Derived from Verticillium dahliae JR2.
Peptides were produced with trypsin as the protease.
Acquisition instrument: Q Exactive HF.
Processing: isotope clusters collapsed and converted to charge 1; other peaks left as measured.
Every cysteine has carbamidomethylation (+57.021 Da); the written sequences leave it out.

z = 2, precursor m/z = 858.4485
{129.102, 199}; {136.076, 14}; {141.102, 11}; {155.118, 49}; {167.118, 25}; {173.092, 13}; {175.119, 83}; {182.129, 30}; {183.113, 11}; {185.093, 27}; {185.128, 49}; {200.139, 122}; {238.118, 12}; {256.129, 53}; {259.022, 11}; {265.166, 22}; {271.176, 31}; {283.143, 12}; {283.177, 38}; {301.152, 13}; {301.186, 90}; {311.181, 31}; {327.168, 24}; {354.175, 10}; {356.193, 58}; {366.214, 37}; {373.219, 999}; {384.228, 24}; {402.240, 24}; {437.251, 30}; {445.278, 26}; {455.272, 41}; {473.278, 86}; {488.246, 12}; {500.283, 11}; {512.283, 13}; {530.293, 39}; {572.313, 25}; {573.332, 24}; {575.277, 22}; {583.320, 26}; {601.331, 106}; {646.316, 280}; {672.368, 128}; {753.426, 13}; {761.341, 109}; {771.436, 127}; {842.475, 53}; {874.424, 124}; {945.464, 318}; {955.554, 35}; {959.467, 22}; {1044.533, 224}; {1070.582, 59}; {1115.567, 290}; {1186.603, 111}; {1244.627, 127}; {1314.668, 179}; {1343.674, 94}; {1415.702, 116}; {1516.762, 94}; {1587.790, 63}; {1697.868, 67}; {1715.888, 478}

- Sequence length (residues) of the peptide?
  18 residues.

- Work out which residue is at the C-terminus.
  It is arginine (R).

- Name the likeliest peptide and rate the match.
  1. KATTAGAAVALDASDPTR (0.99)

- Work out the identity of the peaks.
  173.092 = internal-AT, 175.119 = y1, 182.129 = b2-18, 183.113 = b2-17, 185.128 = internal-AL, 200.139 = b2, 283.177 = b3-18, 301.152 = internal-TAGA, 301.186 = b3, 356.193 = y3-17, 373.219 = y3, 384.228 = b4-18, 402.240 = b4, 445.278 = a5, 473.278 = b5, 488.246 = y4, 512.283 = b6-18, 530.293 = b6, 573.332 = a7, 575.277 = y5, 583.320 = b7-18, 601.331 = b7, 646.316 = y6, 672.368 = b8, 753.426 = b9-18, 761.341 = y7, 771.436 = b9, 842.475 = b10, 874.424 = y8, 945.464 = y9, 955.554 = b11, 1044.533 = y10, 1070.582 = b12, 1115.567 = y11, 1186.603 = y12, 1314.668 = y14, 1343.674 = b15, 1415.702 = y15, 1516.762 = y16, 1587.790 = y17, 1715.888 = p

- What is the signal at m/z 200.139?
  Identity of m/z 200.139: b2 - the first 2 residues (KA), charge 1+.

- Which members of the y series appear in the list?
  y1, y3, y4, y5, y6, y7, y8, y9, y10, y11, y12, y14, y15, y16 and y17.

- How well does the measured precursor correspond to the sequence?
  The error is -1.5 ppm relative to the theoretical m/z of 858.4498.